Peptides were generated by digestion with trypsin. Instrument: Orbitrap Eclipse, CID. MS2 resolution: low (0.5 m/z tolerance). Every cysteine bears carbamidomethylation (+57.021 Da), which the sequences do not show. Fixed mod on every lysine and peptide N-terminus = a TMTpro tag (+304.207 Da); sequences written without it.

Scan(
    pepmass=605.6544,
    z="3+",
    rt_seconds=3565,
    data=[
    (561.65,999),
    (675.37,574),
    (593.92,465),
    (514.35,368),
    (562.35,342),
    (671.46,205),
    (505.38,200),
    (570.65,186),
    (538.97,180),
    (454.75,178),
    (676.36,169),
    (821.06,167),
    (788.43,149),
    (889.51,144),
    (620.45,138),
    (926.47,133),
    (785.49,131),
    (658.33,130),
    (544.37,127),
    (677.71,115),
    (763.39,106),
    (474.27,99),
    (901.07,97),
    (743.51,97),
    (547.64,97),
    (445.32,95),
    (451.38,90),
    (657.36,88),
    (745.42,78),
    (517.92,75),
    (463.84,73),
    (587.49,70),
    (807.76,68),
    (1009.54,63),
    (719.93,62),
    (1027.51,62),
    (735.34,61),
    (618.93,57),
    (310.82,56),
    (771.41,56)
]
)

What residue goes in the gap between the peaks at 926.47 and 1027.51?
A difference of 101.04 is observed; it matches threonine (T), residue mass 101.05.

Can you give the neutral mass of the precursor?
Taking the proton mass 1.00728 off the m/z and then multiplying by 3 gives 1813.941 Da.

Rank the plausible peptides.
1) LEESYTLNSDLAR, secure, 99%

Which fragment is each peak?
675.37 is y(6) | 514.35 is b(6)²⁺ | 671.46 is b(9)²⁺ | 505.38 is b(6)-H2O²⁺ | 570.65 is y(10)²⁺ or b(7)²⁺ | 821.06 is b(12)²⁺ | 788.43 is y(7) | 889.51 is y(8) | 926.47 is b(5) | 785.49 is b(11)²⁺ | 658.33 is b(3)-H2O or y(6)-NH3 | 544.37 is y(5)-NH3 | 763.39 is b(4) | 474.27 is y(4) | 445.32 is y(8)²⁺ | 657.36 is y(6)-H2O | 745.42 is b(4)-H2O | 517.92 is y(9)-H2O²⁺ | 463.84 is b(5)²⁺ | 1009.54 is b(6)-H2O | 719.93 is b(10)-H2O²⁺ | 1027.51 is b(6) | 735.34 is a(4) | 618.93 is b(8)-H2O²⁺ | 771.41 is y(7)-NH3

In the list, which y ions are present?
y4, y6, y7 and y8.

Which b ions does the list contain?
b4, b5, b6, b9, b11 and b12.